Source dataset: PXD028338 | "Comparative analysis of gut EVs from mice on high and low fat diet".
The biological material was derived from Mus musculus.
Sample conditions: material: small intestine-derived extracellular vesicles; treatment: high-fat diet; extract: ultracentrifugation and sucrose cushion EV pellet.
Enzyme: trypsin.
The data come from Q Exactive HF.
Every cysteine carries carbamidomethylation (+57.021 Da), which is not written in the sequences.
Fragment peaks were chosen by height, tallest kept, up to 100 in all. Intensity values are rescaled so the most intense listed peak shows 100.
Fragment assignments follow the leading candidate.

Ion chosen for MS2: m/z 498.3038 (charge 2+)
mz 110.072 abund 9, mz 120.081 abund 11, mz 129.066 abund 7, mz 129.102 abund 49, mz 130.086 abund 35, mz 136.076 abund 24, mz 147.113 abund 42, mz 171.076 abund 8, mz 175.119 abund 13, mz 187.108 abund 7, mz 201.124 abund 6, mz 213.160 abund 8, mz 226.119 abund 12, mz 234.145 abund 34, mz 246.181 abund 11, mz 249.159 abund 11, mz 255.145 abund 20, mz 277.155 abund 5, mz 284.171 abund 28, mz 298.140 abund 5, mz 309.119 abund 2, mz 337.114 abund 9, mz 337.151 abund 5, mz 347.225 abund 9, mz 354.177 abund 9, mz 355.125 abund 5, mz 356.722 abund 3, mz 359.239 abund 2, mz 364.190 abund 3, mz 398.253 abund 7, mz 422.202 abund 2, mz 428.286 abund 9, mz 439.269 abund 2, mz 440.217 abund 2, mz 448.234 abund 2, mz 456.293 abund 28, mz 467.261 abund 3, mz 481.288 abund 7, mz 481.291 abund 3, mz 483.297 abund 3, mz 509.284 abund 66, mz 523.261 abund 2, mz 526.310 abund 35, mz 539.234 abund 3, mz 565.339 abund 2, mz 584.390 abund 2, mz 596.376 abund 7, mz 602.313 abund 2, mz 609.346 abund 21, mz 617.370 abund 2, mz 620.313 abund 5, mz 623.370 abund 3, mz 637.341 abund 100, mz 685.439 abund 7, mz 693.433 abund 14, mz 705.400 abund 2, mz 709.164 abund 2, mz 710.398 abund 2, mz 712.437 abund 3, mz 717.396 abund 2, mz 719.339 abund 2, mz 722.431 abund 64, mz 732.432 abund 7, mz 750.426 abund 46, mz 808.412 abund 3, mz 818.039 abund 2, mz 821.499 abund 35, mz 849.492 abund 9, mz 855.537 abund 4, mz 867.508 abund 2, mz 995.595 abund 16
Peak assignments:
147.11: y1 +K
246.18: y2 +V
712.44: y6
356.72: y6^2+
284.17: b2 +(fo)-VR
509.28: b4 +PQ
255.15: b4^2+
637.34: b5 +Q
750.43: b6 +L
849.49: b7 +V
129.10: y1-18
130.09: y1-17
620.31: b5-17
481.29: a4
609.35: a5
722.43: a6
821.50: a7
995.60: precursor
354.18: internal-PQQ
467.26: internal-PQQL
Suggested sequence: (fo)-VRPQQLVK (prob. 85%)
Modifications: formylation on the N-terminus
Molecular formula: C44H78N14O12
Calculated mass: 994.5924 Da
Precursor error: +0.7 ppm
Measured neutral mass: 994.593 Da
Stretches of unproven order: V1-R2, P3-Q4